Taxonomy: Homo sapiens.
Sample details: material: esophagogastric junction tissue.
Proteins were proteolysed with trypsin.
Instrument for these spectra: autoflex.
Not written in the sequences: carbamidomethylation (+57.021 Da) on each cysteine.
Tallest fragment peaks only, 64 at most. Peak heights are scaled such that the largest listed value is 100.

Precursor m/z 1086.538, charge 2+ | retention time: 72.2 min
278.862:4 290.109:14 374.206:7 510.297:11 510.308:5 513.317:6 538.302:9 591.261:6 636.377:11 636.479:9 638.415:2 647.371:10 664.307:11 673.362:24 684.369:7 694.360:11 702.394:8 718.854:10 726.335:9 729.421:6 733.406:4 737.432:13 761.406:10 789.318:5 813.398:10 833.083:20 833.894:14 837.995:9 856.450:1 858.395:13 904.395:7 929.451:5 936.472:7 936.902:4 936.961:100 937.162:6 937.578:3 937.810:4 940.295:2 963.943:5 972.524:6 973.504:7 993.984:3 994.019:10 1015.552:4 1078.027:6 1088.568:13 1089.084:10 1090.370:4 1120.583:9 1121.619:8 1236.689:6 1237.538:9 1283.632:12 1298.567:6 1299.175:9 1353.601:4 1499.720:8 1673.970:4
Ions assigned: 636.38 -> y6; 972.52 -> y9 +AQH; 1499.72 -> y13; 936.96 -> y16^2+ +PLY; 510.31 -> b4; 673.36 -> b5 +Y; 963.94 -> b16^2+; 1078.03 -> parent-NH3^2+; 374.21 -> internal-PLY; 591.26 -> internal-PLYGC
Top hit: WLPLYGCYFAQHGGIYVK (90%)
Elemental formula: C106H146N24O24S; Monoisotopic mass: 2171.0663 Da; Intensity explained: 32%; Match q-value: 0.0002; Organism: Homo sapiens; Order not shown by the fragments: W1-L2, P3-L4, G6-F9, A10-H12, G13-Y16, V17-K18